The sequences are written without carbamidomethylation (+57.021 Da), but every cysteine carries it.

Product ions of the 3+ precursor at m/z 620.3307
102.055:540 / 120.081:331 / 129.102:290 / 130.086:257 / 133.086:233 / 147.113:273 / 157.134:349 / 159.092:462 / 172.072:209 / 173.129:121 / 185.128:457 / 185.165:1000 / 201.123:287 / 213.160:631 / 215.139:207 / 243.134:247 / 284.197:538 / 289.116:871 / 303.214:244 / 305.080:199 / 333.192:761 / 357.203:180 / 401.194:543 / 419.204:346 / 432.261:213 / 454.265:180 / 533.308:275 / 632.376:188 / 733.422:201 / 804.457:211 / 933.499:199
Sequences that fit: {"VIALEDGDLEATVTVWK": 0.99}
Mass error: -1.1 ppm; Share of listed intensity explained: 70%; Protein: Lipocalin 13 (Obp2a, A6JTA2); Location: 59-75; Taxon: Rattus norvegicus; Precursor neutral mass: 1857.970 Da
Peak assignments: imm(E) = 102.055, y1-H2O = 129.102, y1-NH3 = 130.086, y1 = 147.113, int IA-CO = 157.134, imm(W) = 159.092, int TV-CO = 173.129, int IA = 185.128, a2 = 185.165, int TV = 201.123, b2 = 213.160, int LE-CO = 215.139, int LE = 243.134, b3 = 284.197, y2 = 333.192, y3 = 432.261, y4 = 533.308, y5 = 632.376, y6 = 733.422, y7 = 804.457, y8 = 933.499

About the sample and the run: The specimen is from Rattus norvegicus. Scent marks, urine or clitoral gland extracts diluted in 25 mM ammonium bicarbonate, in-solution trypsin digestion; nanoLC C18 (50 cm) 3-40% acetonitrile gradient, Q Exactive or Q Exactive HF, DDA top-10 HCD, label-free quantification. Sample conditions: method: nanoLC-MS/MS, data-dependent acquisition, label-free. The proteins were cleaved with trypsin.